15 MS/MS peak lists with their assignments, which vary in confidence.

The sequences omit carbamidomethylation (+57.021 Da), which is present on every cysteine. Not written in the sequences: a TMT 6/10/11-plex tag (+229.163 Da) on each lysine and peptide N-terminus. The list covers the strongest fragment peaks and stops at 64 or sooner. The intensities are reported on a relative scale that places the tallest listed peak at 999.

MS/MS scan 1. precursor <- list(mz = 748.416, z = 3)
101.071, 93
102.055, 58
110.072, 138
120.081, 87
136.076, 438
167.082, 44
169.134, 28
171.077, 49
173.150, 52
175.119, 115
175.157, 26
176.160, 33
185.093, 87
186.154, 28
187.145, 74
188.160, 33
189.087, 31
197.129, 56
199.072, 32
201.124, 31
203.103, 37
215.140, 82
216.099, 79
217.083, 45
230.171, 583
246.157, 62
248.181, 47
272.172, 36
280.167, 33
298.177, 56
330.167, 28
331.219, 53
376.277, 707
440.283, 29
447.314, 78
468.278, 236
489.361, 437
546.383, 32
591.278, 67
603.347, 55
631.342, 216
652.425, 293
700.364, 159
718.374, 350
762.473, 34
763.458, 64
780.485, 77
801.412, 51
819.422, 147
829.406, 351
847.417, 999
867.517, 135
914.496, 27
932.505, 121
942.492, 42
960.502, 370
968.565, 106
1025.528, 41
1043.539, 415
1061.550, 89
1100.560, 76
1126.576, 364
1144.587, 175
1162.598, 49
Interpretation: THYSELTTLTSQYIK (0.99)
Molecular formula: C96[13C]8H165N21[15N]2O31
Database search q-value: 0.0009
Protein match: Plectin (PLEC, Q15149)
Peaks accounted for: 847.417: b5, 376.277: y1, 230.171: whole tag, 136.076: Imm-Y, 489.361: y2, 1043.539: b7-H2O, 960.502: b6, 829.406: b5-H2O, 718.374: b4, 652.425: y3, 468.278: b2, 631.342: b3, 1144.587: b8-H2O, 700.364: b4-H2O, 819.422: a5, 110.072: Imm-H, 867.517: y5, 932.505: a6, 968.565: y6, 101.071: Imm-Q, 1061.550: b7, 185.093: int TT-H2O, 215.140: int LT, 216.099: int SQ, 780.485: y4, 187.145: int LT-CO, 763.458: y4-NH3, 102.055: Imm-E, 197.129: int LT-H2O, 603.347: a3, 331.219: b1, 171.077: int TS-H2O, 1162.598: b8, 217.083: int SE, 942.492: b6-H2O, 203.103: int TT, 762.473: y4-H2O, 199.072: int SE-H2O, 189.087: int TS, 440.283: a2, 330.167: int SEL

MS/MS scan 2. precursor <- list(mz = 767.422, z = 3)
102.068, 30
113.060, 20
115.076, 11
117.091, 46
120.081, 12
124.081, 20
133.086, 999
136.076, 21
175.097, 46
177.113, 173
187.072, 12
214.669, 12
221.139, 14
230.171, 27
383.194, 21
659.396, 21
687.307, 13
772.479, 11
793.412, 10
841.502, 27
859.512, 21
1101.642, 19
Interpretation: QITSISIEPGVEVEVTIADA (0.60)
Peaks accounted for: 841.502: b6-H2O, 230.171: whole tag, 859.512: b6, 659.396: b4, 1101.642: b8, 187.072: y2-H2O, 772.479: b5

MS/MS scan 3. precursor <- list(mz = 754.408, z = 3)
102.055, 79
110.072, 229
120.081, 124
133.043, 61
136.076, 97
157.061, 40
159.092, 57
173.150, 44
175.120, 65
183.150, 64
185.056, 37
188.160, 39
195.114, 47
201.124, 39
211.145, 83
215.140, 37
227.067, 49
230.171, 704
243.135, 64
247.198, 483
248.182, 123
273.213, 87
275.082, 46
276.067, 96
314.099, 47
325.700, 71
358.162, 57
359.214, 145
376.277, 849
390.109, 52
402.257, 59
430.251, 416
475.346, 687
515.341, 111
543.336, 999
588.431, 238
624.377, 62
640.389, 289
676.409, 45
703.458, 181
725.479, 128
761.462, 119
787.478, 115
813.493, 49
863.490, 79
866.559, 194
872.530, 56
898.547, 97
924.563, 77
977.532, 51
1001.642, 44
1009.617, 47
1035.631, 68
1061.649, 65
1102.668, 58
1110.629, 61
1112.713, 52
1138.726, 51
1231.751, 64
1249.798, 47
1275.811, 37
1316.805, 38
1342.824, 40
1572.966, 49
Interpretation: EALPLIEDSSNCDIVK (0.99)
Molecular formula: C92[13C]8H167N21[15N]2O33S
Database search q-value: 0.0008
Protein match: Palmitoyltransferase ZDHHC13 (ZDHHC13, Q8IUH4)
Peaks accounted for: 543.336: b3, 376.277: y1, 230.171: whole tag, 475.346: y2, 430.251: b2, 640.389: b4, 588.431: y3, 866.559: b6, 703.458: y4, 359.214: b1, 515.341: a3, 276.067: int CD, 211.145: int LP, 863.490: y5, 102.055: Imm-E, 183.150: int LP-CO, 243.135: int IE, 133.043: Imm-C(cam), 1110.629: b8, 402.257: a2, 358.162: int IED, 390.109: int NCD, 977.532: y6, 275.082: int NC, 215.140: int IE-CO

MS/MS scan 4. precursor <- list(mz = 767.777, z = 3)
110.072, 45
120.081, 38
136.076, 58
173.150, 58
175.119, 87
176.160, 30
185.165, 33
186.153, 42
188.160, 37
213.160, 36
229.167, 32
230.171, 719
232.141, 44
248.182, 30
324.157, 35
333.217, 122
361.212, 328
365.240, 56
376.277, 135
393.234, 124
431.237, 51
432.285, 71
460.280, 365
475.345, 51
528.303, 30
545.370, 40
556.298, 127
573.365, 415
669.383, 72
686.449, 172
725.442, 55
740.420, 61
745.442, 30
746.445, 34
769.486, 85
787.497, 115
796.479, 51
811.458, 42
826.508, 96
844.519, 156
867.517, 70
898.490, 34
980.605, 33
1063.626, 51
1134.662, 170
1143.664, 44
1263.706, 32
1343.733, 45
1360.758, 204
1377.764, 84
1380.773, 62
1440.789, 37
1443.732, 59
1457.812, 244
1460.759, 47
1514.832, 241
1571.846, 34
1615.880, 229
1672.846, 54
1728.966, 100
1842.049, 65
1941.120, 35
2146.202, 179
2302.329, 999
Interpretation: MVIITGPPEAQFKAQGR (0.99)
Molecular formula: C98[13C]8H175N25[15N]2O27S
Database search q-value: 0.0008
Peaks accounted for: 230.171: whole tag, 573.365: b3, 460.280: b2, 361.212: b1, 1457.812: y11, 1514.832: y12, 1615.880: y13, 1360.758: y10, 686.449: b4, 1134.662: y8, 844.519: b6, 333.217: a1, 787.497: b5, 1728.966: y14, 826.508: b6-H2O, 175.119: y1, 769.486: b5-H2O, 432.285: a2, 1842.049: y15, 1063.626: y7, 431.237: y4, 1343.733: y10-NH3, 232.141: y2, 545.370: a3, 120.081: Imm-F, 1440.789: y11-NH3, 213.160: int VI, 324.157: int PPE, 1941.120: y16, 185.165: int VI-CO, 1263.706: y9

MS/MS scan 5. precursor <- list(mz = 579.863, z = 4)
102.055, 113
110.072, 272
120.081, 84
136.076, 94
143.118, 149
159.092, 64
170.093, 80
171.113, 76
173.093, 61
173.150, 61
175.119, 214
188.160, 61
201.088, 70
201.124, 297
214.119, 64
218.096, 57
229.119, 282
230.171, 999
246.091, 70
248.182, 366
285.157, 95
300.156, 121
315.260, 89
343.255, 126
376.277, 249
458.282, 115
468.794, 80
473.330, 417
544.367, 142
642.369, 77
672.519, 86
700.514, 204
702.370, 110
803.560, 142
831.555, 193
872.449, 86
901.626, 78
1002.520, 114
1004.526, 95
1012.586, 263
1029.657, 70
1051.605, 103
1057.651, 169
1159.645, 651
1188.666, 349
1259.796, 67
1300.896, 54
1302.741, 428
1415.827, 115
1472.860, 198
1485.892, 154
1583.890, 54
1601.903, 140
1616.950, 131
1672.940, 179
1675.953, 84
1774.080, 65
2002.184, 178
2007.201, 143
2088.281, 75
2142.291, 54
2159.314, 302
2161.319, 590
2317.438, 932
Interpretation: LKMPEMNIKAPK (0.99)
Molecular formula: C94[13C]16H190N20[15N]4O24S2
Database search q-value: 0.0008
Protein match: Neuroblast differentiation-associated protein AHNAK (AHNAK, Q09666)
Peaks accounted for: 230.171: whole tag, 1302.741: b7, 473.330: y2, 376.277: y1, 700.514: b2, 831.555: b3, 1057.651: b5, 1485.892: y9, 544.367: y3, 803.560: a3, 343.255: b1, 1415.827: b8, 102.055: Imm-E, 315.260: a1, 672.519: a2, 901.626: y4, 1029.657: a5, 1259.796: y7

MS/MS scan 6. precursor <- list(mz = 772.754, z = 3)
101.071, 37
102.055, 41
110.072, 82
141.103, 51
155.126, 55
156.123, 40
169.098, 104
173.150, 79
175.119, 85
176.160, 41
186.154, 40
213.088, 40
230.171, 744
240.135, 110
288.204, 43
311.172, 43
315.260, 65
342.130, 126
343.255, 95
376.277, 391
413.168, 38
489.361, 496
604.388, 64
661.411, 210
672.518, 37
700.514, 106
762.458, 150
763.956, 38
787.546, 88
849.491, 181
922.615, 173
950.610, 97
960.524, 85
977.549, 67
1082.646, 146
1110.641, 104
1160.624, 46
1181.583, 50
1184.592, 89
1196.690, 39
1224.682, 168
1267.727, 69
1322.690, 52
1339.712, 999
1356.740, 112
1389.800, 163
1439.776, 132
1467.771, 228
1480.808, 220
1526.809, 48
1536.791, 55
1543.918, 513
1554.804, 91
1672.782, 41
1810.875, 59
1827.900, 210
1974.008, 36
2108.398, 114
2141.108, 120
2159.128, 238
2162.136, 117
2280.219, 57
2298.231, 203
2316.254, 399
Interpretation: LKSYCNDQSTGDIK (0.99)
Molecular formula: C91[13C]12H169N22[15N]3O32S
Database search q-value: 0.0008
Protein match: Hypoxanthine-guanine phosphoribosyltransferase (HPRT1, P00492)
Peaks accounted for: 1339.712: b7, 230.171: whole tag, 489.361: y2, 2316.254: p, 376.277: y1, 1467.771: b8, 661.411: y4, 1827.900: b12, 849.491: y6, 922.615: a4, 1224.682: b6, 762.458: y5, 1082.646: a5, 1439.776: a8, 700.514: b2, 1110.641: b5, 950.610: b4, 343.255: b1, 1554.804: b9, 787.546: b3, 960.524: y7-NH3, 977.549: y7, 315.260: a1, 604.388: y3, 1810.875: b12-NH3, 1536.791: b9-H2O, 1322.690: b7-NH3, 1526.809: a9, 1196.690: a6, 101.071: Imm-Q, 672.518: a2, 1974.008: y13

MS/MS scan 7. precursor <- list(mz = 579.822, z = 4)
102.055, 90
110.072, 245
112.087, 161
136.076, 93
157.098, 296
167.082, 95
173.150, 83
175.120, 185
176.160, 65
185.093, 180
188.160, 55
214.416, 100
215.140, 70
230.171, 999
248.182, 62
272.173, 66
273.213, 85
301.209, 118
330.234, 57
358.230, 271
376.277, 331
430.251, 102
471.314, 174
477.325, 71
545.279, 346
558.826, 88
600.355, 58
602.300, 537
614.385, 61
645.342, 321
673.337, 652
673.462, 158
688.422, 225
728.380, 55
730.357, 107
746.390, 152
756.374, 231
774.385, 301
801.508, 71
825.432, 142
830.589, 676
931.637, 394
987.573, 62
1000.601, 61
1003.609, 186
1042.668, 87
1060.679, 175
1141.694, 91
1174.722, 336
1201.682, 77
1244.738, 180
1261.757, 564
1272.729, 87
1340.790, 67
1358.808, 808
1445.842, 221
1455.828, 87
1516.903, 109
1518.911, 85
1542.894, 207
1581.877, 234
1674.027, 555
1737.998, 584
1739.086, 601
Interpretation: AEDGATPSPSNETPKK (0.99)
Molecular formula: C91[13C]12H169N22[15N]3O34
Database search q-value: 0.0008
Protein match: Myristoylated alanine-rich C-kinase substrate (MARCKS, P29966)
Peaks accounted for: 230.171: whole tag, 1358.808: y8, 830.589: y3, 673.337: b5, 1261.757: y7, 602.300: b4, 931.637: y4, 545.279: b3, 1174.722: y6, 376.277: y1, 645.342: a5, 774.385: b6, 157.098: int PS-CO, 756.374: b6-H2O, 1445.842: y9, 1542.894: y10, 1244.738: y7-NH3, 185.093: int PS, 1060.679: y5, 746.390: a6, 301.209: b1, 430.251: b2, 167.082: int PS-H2O, 102.055: Imm-E, 1042.668: y5-H2O, 273.213: a1, 1340.790: y8-H2O

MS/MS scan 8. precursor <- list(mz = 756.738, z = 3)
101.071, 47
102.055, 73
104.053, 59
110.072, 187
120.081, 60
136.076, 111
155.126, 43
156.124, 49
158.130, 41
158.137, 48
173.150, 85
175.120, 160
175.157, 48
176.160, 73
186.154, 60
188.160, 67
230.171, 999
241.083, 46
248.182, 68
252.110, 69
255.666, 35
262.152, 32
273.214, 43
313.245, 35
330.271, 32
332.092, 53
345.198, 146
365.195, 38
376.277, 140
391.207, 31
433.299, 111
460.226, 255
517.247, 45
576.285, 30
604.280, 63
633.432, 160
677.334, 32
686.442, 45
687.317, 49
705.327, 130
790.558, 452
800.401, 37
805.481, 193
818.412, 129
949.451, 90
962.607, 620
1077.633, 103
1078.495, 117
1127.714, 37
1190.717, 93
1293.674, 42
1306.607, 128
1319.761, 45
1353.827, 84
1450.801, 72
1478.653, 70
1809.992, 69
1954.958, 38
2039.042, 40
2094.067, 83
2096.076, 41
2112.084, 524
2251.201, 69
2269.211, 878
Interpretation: DDGSTLMEIDGDKGK (0.99)
Molecular formula: C87[13C]12H165N20[15N]3O34S
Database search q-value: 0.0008
Protein match: Actin-like protein 6A (ACTL6A, O96019)
Peaks accounted for: 230.171: whole tag, 962.607: y5, 790.558: y3, 460.226: b2, 345.198: b1, 376.277: y1, 705.327: b5, 818.412: b6, 1306.607: b10, 1078.495: b8, 433.299: y2, 1077.633: y6, 1190.717: y7, 949.451: b7, 102.055: Imm-E, 1450.801: y9, 1478.653: b12, 604.280: b4, 104.053: Imm-M, 687.317: b5-H2O, 517.247: b3, 1319.761: y8, 800.401: b6-H2O, 677.334: a5, 576.285: a4

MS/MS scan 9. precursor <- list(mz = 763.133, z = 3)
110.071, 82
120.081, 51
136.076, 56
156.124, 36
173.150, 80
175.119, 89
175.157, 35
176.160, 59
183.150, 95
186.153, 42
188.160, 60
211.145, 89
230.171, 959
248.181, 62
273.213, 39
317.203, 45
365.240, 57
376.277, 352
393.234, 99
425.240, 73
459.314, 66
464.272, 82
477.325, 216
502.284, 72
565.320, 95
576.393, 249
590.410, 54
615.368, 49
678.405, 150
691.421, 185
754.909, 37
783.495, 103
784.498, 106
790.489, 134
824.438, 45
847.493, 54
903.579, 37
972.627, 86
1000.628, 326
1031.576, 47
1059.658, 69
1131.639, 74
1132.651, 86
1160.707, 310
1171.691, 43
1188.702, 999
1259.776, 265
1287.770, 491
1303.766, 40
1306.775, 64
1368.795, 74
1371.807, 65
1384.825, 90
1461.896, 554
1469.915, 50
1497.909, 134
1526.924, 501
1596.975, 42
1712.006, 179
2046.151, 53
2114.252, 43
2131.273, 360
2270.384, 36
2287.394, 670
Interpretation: SGQIKSEVPLVDVTK (0.99)
Molecular formula: C94[13C]12H182N21[15N]3O30
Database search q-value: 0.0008
Protein match: Unconventional myosin-Ib (MYO1B, O43795)
Peaks accounted for: 1188.702: b7, 230.171: whole tag, 2287.394: p, 1287.770: b8, 376.277: y1, 1000.628: y7, 1160.707: a7, 1259.776: a8, 576.393: y3, 477.325: y2, 691.421: y4, 1712.006: b12, 790.489: y5, 1497.909: b10, 1384.825: b9, 972.627: b5, 425.240: int PLVD, 502.284: b3, 1059.658: b6, 459.314: y2-H2O, 847.493: b12-H2O^2, 1469.915: a10, 615.368: b4, 317.203: b1, 1596.975: b11, 903.579: y6

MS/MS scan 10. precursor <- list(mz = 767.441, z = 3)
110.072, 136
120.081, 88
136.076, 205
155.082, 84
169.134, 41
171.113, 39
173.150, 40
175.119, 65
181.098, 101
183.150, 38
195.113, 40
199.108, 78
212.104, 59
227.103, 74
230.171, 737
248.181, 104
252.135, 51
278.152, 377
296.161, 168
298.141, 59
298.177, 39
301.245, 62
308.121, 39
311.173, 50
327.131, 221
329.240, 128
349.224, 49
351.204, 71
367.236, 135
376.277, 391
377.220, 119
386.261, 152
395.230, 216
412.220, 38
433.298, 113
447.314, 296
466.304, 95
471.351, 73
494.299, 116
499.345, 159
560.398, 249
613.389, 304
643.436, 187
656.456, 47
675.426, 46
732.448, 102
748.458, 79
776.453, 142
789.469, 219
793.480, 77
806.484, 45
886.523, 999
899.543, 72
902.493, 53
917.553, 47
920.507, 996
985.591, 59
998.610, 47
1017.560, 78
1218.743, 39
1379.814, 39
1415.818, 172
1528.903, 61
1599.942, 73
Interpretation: IISLSSSVPEAESQPIGK (0.90)
Molecular formula: C96[13C]8H176N22[15N]2O33
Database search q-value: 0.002
Protein match: Protein cordon-bleu (COBL, O75128)
Peaks accounted for: 230.171: whole tag, 376.277: y1, 643.436: y4, 433.298: y2, 899.543: b7-H2O, 998.610: b8-H2O, 917.553: b7, 656.456: b4

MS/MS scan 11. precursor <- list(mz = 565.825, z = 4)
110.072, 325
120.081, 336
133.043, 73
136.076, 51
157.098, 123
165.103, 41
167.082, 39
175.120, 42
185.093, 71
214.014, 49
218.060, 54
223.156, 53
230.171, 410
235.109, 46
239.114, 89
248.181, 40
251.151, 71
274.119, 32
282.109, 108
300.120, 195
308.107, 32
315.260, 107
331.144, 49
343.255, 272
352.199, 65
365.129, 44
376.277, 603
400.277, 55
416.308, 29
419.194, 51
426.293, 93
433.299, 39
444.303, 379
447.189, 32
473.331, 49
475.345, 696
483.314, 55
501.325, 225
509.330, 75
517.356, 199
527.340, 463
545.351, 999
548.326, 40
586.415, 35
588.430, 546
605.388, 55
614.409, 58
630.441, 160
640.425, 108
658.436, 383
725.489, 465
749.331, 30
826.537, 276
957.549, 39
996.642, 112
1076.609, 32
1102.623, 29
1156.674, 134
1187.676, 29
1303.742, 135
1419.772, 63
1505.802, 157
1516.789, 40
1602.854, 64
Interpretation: LTTLPSDFCGLTHLVK (0.99)
Molecular formula: C97[13C]8H172N22[15N]2O28S
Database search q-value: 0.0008
Protein match: Leucine-rich repeat-containing protein 59 (LRRC59, Q96AG4)
Peaks accounted for: 545.351: b3, 475.345: y2, 376.277: y1, 588.430: y3, 725.489: y4, 527.340: b3-H2O, 230.171: whole tag, 658.436: b4, 444.303: b2, 120.081: Imm-F, 110.072: Imm-H, 826.537: y5, 343.255: b1, 517.356: a3, 300.120: int PSD, 630.441: a4, 1505.802: y11, 1303.742: y9, 1156.674: y8, 157.098: int PS-CO, 996.642: y7, 282.109: int PSD-H2O, 640.425: b4-H2O, 315.260: a1, 426.293: b2-H2O, 239.114: int TH, 133.043: Imm-C(cam), 251.151: int HL, 185.093: int PS, 352.199: int LTH, 1602.854: y12, 218.060: int CG, 223.156: int HL-CO, 331.144: int CGL, 365.129: int FCG, 167.082: int PS-H2O, 957.549: b7, 447.189: int PSDF, 308.107: int FC, 416.308: a2

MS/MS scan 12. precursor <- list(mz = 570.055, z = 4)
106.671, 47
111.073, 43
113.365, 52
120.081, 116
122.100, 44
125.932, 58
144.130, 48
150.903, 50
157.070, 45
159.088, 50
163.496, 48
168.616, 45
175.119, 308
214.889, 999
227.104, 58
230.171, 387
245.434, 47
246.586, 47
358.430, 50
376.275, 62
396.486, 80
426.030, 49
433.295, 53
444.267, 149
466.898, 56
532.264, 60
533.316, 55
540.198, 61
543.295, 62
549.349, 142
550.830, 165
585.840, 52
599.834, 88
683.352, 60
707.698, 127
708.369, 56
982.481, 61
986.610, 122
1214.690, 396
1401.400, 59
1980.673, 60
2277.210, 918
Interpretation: VDKGAGNNPEFEETRR (0.90)
Molecular formula: C91[13C]8H159N27[15N]2O32
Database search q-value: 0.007
Protein match: LIM domain-containing protein 1 (LIMD1, Q9UGP4)
Peaks accounted for: 2277.210: p, 1214.690: b8, 230.171: whole tag, 175.119: y1, 550.830: b7^2, 444.267: b2, 986.610: b6, 120.081: Imm-F, 532.264: y8^2

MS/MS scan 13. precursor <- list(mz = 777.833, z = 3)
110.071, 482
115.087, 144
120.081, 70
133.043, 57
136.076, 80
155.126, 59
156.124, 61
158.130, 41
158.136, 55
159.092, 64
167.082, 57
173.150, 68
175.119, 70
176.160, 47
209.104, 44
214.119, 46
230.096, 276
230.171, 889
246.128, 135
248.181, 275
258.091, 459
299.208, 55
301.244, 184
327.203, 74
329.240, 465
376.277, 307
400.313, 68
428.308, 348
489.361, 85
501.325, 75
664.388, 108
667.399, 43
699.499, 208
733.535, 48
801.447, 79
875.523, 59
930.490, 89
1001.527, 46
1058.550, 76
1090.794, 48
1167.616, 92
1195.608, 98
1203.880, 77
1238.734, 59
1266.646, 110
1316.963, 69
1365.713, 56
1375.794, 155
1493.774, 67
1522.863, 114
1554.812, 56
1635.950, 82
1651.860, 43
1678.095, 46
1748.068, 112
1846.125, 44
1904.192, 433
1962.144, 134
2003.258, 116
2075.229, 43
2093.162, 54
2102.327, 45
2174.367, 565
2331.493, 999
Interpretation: VVPEMTEILKKK (0.99)
Molecular formula: C96[13C]16H195N19[15N]4O26S
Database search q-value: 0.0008
Protein match: Electron transfer flavoprotein subunit alpha, mitochondrial (ETFA, P13804)
Peaks accounted for: 2331.493: p, 230.171: whole tag, 329.240: b1, 1904.192: y10, 428.308: b2, 376.277: y1, 301.244: a1, 2003.258: y11, 1203.880: y4, 1316.963: y5, 400.313: a2, 733.535: y2, 1090.794: y3, 1678.095: y8

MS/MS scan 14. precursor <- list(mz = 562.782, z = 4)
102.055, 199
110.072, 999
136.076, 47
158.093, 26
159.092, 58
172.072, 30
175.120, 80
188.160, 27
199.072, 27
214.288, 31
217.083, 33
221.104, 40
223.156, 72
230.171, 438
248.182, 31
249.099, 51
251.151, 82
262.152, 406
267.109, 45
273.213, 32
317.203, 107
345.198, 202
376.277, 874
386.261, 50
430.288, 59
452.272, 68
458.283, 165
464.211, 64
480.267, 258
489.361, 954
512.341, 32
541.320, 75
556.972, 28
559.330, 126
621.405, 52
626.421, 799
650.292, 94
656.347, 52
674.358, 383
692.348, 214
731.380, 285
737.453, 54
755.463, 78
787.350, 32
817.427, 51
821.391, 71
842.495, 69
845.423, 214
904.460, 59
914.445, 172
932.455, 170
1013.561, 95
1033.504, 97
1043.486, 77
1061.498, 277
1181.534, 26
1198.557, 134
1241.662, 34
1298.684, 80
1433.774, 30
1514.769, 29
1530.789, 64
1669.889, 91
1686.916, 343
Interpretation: SYPDEEGPKHWSDSR (0.99)
Molecular formula: C93[13C]8H148N24[15N]2O32
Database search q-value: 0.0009
Protein match: Procollagen galactosyltransferase 1 (COLGALT1, Q8NBJ5)
Peaks accounted for: 110.072: Imm-H, 230.171: whole tag, 262.152: y2, 731.380: b9^2, 480.267: b2, 692.348: b4, 102.055: Imm-E, 317.203: b1, 650.292: y5, 175.120: y1, 1298.684: y9, 821.391: b5, 452.272: a2, 464.211: y4, 159.092: Imm-W, 136.076: Imm-Y, 1241.662: y8, 787.350: y6, 512.341: int GPK, 158.093: y1-NH3

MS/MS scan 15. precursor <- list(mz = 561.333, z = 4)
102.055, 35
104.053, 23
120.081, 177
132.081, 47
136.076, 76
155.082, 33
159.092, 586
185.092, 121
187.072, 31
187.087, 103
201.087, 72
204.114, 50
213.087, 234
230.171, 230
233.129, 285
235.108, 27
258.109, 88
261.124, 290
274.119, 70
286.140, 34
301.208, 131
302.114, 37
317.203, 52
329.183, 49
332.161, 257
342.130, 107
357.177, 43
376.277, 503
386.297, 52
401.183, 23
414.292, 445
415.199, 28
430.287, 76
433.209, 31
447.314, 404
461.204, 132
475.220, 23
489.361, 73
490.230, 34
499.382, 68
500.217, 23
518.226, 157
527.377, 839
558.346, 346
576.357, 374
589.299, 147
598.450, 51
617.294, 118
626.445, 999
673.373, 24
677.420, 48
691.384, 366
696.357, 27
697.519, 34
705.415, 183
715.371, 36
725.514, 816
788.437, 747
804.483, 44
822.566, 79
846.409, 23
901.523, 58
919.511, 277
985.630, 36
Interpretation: ALIVVPYAEGVIPDEAK (0.99)
Molecular formula: C99[13C]8H174N20[15N]2O29
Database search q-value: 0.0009
Protein match: Serine/arginine-rich splicing factor 11 (SRSF11, Q05519)
Peaks accounted for: 626.445: b4, 527.377: b3, 725.514: b5, 788.437: y5, 376.277: y1, 414.292: b2, 447.314: y2, 576.357: y3, 691.384: y4, 558.346: y3-H2O, 261.124: int PY, 233.129: int PY-CO, 332.161: int PYA, 213.087: int PD, 230.171: whole tag, 518.226: int PYAEG, 461.204: int PYAE, 301.208: b1, 185.092: int PD-CO, 617.294: int PYAEGV, 342.130: int PDE, 258.109: int AEG, 822.566: b6, 430.287: y2-NH3, 136.076: Imm-Y, 201.087: int AE, 499.382: a3, 901.523: y6, 386.297: a2, 598.450: a4, 357.177: int AEGV, 985.630: b7, 102.055: Imm-E, 697.519: a5, 286.140: int EGV, 187.072: int EG, 235.108: int YA, 673.373: y4-H2O

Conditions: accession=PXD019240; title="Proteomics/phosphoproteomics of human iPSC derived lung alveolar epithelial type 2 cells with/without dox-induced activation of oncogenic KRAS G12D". Sample organism: Homo sapiens. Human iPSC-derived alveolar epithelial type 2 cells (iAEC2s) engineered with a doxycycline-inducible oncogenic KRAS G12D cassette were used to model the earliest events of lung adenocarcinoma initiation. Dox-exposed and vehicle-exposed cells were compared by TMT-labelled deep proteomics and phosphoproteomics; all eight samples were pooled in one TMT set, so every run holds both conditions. Proteins were subjected to digestion with trypsin. Instrument of acquisition: Q Exactive HF-X. These are deconvoluted peaks, so an ion of higher charge, the precursor included, can appear at its 1+ m/z.